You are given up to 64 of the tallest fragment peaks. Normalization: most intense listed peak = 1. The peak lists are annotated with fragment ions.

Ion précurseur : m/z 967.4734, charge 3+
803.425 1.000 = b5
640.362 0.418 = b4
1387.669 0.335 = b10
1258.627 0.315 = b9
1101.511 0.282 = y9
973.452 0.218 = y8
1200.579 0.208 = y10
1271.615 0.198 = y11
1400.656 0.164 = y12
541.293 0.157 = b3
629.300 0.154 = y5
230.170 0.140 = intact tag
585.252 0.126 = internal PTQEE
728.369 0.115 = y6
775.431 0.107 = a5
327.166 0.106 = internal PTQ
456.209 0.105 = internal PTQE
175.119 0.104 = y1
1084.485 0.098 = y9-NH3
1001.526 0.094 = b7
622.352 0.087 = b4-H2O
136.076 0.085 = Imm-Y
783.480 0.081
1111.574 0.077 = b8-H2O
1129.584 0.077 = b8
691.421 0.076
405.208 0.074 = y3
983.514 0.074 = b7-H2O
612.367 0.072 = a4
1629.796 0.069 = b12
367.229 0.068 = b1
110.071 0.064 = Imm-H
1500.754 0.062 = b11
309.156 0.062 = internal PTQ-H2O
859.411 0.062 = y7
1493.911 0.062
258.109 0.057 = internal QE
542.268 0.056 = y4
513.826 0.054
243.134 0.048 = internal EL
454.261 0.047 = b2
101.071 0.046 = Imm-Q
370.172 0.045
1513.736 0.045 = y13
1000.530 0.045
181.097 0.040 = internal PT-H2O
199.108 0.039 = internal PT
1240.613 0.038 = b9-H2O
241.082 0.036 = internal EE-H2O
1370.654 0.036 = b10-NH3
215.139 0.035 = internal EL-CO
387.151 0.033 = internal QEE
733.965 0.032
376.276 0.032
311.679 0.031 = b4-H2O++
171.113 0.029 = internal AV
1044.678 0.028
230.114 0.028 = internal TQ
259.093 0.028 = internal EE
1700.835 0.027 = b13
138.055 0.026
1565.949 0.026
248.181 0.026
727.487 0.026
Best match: (tmt)-HSSVYPTQEELEAVQNMVSHTER
Reliability: confident
Elemental formula: C120[13C]4H195N34[15N]O43S; Monoisotopic mass: 2899.3973 Da; Mass error: +0.4 ppm; Explained intensity: 92%; Cleavages seen: 20 of 22; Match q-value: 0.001; Protein: Interleukin enhancer-binding factor 3 (ILF3, Q12906); Protein positions: 18-40; Species: Homo sapiens

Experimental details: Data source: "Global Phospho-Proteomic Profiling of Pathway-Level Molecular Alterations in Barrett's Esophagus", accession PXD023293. The sample was sourced from Homo sapiens. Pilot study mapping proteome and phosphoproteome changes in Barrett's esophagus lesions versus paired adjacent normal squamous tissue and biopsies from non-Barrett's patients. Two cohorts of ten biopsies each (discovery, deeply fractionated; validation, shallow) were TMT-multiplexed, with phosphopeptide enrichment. Cleavage enzyme: trypsin. Acquisition was done on Q Exactive HF-X. Note that fragments of known charge are reported as if singly charged.